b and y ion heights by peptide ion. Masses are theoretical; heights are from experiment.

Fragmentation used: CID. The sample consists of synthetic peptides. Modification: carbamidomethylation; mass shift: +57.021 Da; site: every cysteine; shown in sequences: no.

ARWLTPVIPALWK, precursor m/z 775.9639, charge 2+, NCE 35
228.146:2.0 [b2]
333.192:18.0 [y2]
412.742:1.0 [b7^2]
446.276:9.0 [y3]
469.285:4.0 [b8^2]
517.313:5.0 [y4]
517.811:6.0 [b9^2]
527.309:2.0 [b4]
553.329:6.0 [b10^2]
609.872:10.0 [b11^2]
614.366:66.0 [y5]
628.357:15.0 [b5]
662.395:3.0 [y11^2]
702.911:11.0 [b12^2]
725.409:1.0 [b6]
727.450:12.0 [y6]
740.445:7.0 [y12^2]
824.478:11.0 [b7]
826.519:2.0 [y7]
923.571:13.0 [y8]
937.562:100.0 [b8]
1024.619:4.0 [y9]
1105.652:17.0 [b10]
1137.703:2.0 [y10]
1218.736:50.0 [b11]
1323.782:9.0 [y11]
1404.815:16.0 [b12]

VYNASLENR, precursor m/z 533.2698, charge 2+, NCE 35
175.119:2.0 [y1]
263.139:29.0 [b2]
289.162:19.0 [y2]
377.182:24.0 [b3]
402.204:7.0 [y7^2]
418.204:28.0 [y3]
448.219:27.0 [b4]
483.736:8.0 [y8^2]
618.321:65.0 [y5]
648.335:9.0 [b6]
689.358:33.0 [y6]
777.378:4.0 [b7]
803.401:100.0 [y7]
891.421:2.0 [b8]
966.464:4.0 [y8]

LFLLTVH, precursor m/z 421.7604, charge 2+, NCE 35
156.077:2.0 [y1]
255.145:1.0 [y2]
261.160:46.0 [b2]
291.684:1.0 [y5^2]
356.193:9.0 [y3]
365.218:2.0 [y6^2]
374.244:14.0 [b3]
469.277:23.0 [y4]
487.328:4.0 [b4]
582.361:100.0 [y5]
729.429:5.0 [y6]

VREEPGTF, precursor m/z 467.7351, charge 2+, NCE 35
166.086:44.0 [y1]
256.177:4.0 [b2]
267.134:10.0 [y2]
306.161:1.0 [b5^2]
324.155:1.0 [y3]
385.219:79.0 [b3]
421.208:61.0 [y4]
514.262:68.0 [b4]
611.315:3.0 [b5]
668.336:14.0 [b6]
679.293:3.0 [y6]
769.384:100.0 [b7]

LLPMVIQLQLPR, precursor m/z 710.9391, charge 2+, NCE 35
272.172:10.0 [y2]
385.256:18.0 [y3]
513.314:8.0 [y4]
554.337:5.0 [b5]
597.855:100.0 [y10^2]
626.398:6.0 [y5]
654.397:2.0 [y11^2]
667.421:6.0 [b6]
754.457:6.0 [y6]
795.480:4.0 [b7]
867.541:8.0 [y7]
908.564:7.0 [b8]
966.609:2.0 [y8]
1036.622:16.0 [b9]
1149.706:14.0 [b10]
1194.703:3.0 [y10]

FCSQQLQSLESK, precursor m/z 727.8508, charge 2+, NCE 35
234.145:9.0 [y2]
308.106:31.0 [b2]
346.185:2.0 [y6^2]
363.187:15.0 [y3]
395.138:6.0 [b3]
476.271:12.0 [y4]
523.197:8.0 [b4]
563.304:61.0 [y5]
574.301:3.0 [y10^2]
651.255:14.0 [b5]
654.317:18.0 [y11^2]
691.362:42.0 [y6]
764.340:15.0 [b6]
804.446:41.0 [y7]
892.398:23.0 [b7]
932.505:33.0 [y8]
979.430:4.0 [b8]
1060.563:15.0 [y9]
1092.514:14.0 [b9]
1147.595:100.0 [y10]
1221.557:15.0 [b10]
1308.589:4.0 [b11]

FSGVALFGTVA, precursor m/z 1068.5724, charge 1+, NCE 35
494.261:4.3 [y5]
575.319:10.6 [b6]
607.345:4.3 [y6]
678.382:4.3 [y7]
722.387:21.3 [b7]
779.409:8.5 [b8]
834.472:4.3 [y9]
880.456:25.5 [b9]
979.525:100.0 [b10]

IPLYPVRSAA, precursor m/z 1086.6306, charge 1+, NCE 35
404.225:3.0 [y4]
487.292:14.0 [b4]
503.294:1.0 [y5]
584.344:6.0 [b5]
600.346:43.0 [y6]
683.413:9.0 [b6]
763.410:55.0 [y7]
839.514:100.0 [b7]
876.494:51.0 [y8]
926.546:34.0 [b8]
973.547:16.0 [y9]
997.583:59.0 [b9]

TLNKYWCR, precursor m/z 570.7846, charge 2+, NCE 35
175.119:2.0 [y1]
215.139:10.0 [b2]
310.674:1.0 [b5^2]
329.182:4.0 [b3]
335.150:8.0 [y2]
406.697:6.0 [y5^2]
457.277:7.0 [b4]
463.719:85.0 [y6^2]
520.261:11.0 [y7^2]
521.229:48.0 [y3]
620.340:14.0 [b5]
684.292:100.0 [y4]
806.420:4.0 [b6]
812.387:30.0 [y5]
926.430:42.0 [y6]
966.450:4.0 [b7]

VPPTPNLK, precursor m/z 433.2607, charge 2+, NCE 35
197.128:28.0 [b2]
335.200:10.0 [y6^2]
383.727:80.0 [y7^2]
669.393:100.0 [y6]
766.446:1.0 [y7]

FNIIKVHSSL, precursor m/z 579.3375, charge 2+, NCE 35
219.134:4.0 [y2]
262.119:97.0 [b2]
306.166:8.0 [y3]
358.229:1.0 [b6^2]
375.203:50.0 [b3]
392.240:2.0 [y7^2]
426.758:10.0 [b7^2]
443.225:28.0 [y4]
448.782:28.0 [y8^2]
470.274:21.0 [b8^2]
488.287:17.0 [b4]
505.803:27.0 [y9^2]
513.790:21.0 [b9^2]
542.293:18.0 [y5]
616.382:3.0 [b5]
670.388:55.0 [y6]
715.450:18.0 [b6]
783.472:100.0 [y7]
852.509:36.0 [b7]
896.556:45.0 [y8]
939.541:6.0 [b8]
1010.599:3.0 [y9]

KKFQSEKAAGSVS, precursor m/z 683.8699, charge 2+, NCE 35
257.197:2.0 [b2]
404.266:3.0 [b3]
491.246:1.0 [y6]
509.788:6.0 [b9^2]
532.324:3.0 [b4]
538.298:5.0 [b10^2]
581.814:7.0 [b11^2]
619.356:24.0 [b5]
631.349:100.0 [b12^2]
748.399:7.0 [b6]
835.416:6.0 [y9]
876.494:9.0 [b7]
947.531:8.0 [b8]
963.474:2.0 [y10]
1018.568:7.0 [b9]
1075.589:2.0 [b10]
1110.543:12.0 [y11]

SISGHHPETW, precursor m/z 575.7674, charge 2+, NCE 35
201.123:11.0 [b2]
205.097:16.0 [y1]
288.155:8.0 [b3]
306.145:47.0 [y2]
310.151:4.0 [b6^2]
345.177:1.0 [b4]
403.683:1.0 [y6^2]
423.199:20.0 [b8^2]
432.193:3.0 [y7^2]
473.723:100.0 [b9^2]
475.709:96.0 [y8^2]
482.236:16.0 [b5]
532.240:64.0 [y4]
619.295:74.0 [b6]
669.299:8.0 [y5]
716.347:4.0 [b7]
806.358:8.0 [y6]
845.390:66.0 [b8]
863.379:15.0 [y7]
946.438:20.0 [b9]
950.411:75.0 [y8]

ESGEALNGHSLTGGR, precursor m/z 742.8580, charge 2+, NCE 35
289.162:11.4 [y3]
390.210:25.7 [y4]
449.728:5.7 [y9^2]
474.183:5.7 [b5]
503.294:20.0 [y5]
506.270:11.4 [y10^2]
541.789:45.7 [y11^2]
587.267:8.6 [b6]
590.326:60.0 [y6]
606.310:5.7 [y12^2]
634.821:48.6 [y13^2]
678.337:34.3 [y14^2]
701.310:8.6 [b7]
727.385:34.3 [y7]
784.406:62.8 [y8]
895.390:22.9 [b9]
898.449:100.0 [y9]
982.422:8.6 [b10]
1011.533:40.0 [y10]
1082.570:22.9 [y11]
1095.506:17.1 [b11]
1196.554:8.6 [b12]
1310.597:5.7 [b14]